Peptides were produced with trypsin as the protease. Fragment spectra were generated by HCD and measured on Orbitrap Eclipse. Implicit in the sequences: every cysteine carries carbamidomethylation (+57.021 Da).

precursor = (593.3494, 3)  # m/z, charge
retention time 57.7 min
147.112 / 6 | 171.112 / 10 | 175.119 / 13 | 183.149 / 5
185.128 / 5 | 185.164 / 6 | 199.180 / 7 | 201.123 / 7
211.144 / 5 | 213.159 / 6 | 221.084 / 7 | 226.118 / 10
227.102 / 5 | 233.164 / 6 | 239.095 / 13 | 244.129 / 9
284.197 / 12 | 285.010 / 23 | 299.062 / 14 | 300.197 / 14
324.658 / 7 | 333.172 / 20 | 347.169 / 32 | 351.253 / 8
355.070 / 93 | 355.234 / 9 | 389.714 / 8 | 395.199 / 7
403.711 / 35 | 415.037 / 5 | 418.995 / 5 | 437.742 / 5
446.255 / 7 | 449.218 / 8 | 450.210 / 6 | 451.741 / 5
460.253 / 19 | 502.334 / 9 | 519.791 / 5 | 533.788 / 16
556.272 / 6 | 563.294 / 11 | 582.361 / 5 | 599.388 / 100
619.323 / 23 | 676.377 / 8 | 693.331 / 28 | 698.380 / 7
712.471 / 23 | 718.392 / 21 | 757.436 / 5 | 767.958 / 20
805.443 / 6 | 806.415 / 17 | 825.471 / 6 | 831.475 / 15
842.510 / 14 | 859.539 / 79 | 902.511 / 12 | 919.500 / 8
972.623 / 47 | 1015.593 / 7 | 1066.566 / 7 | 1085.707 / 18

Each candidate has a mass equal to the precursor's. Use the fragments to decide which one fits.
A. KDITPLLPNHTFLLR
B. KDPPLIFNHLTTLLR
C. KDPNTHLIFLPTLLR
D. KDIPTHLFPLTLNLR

Candidate C: KDPNTHLIFLPTLLR. Ion matches (b and y): 4 for A, 5 for B, 20 for C and 5 for D.

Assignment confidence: 99%
Peaks accounted for:
y1 175.119
int LP-CO 183.149
int LP 211.144
b2-H2O 226.118
b2-NH3 227.102
b2 244.129
y5(2+) 300.197
b6(2+) 347.169
b7-NH3(2+) 395.199
b7(2+) 403.711
int PNTH 450.210
b8-NH3(2+) 451.741
b8(2+) 460.253
y4 502.334
b9(2+) 533.788
b5 556.272
int PNTHL 563.294
y5-NH3 582.361
y5 599.388
int PNTHLI 676.377
b6 693.331
y6 712.471
y13(2+) 767.958
b7 806.415
y14(2+) 825.471
y7-NH3 842.510
y7 859.539
b8 919.500
y8 972.623
b9 1066.566
y9 1085.707